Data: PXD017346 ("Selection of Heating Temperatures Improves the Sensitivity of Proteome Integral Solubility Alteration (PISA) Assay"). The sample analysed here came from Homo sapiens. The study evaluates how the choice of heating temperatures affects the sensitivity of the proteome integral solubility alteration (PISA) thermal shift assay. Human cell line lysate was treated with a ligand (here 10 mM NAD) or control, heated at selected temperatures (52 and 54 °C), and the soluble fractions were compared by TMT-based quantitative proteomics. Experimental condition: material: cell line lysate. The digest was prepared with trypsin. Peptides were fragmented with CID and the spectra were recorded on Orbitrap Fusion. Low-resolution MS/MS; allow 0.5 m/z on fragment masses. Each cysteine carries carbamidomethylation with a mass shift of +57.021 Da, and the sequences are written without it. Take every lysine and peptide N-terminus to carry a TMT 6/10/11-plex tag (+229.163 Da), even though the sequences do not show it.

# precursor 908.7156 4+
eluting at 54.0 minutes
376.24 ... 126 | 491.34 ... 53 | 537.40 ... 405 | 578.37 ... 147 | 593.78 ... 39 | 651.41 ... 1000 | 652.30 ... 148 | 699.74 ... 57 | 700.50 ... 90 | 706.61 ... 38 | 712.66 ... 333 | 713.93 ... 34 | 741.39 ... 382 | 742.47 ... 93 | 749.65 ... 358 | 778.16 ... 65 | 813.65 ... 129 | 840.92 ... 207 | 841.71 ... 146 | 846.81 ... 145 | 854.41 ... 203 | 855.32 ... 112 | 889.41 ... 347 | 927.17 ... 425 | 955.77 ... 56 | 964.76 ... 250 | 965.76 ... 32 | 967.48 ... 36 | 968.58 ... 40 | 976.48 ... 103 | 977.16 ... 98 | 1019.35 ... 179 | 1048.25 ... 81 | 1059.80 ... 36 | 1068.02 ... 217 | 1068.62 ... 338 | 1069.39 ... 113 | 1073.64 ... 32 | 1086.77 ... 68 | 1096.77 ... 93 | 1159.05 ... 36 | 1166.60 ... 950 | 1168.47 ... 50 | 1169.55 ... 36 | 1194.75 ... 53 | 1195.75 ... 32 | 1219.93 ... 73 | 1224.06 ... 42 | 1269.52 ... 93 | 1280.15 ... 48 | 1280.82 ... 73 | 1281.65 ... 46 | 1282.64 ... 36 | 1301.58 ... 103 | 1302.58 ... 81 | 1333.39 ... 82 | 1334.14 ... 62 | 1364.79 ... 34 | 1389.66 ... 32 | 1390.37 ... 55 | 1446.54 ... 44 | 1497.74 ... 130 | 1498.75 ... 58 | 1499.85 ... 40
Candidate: unassigned
Observed mass: 3630.833 Da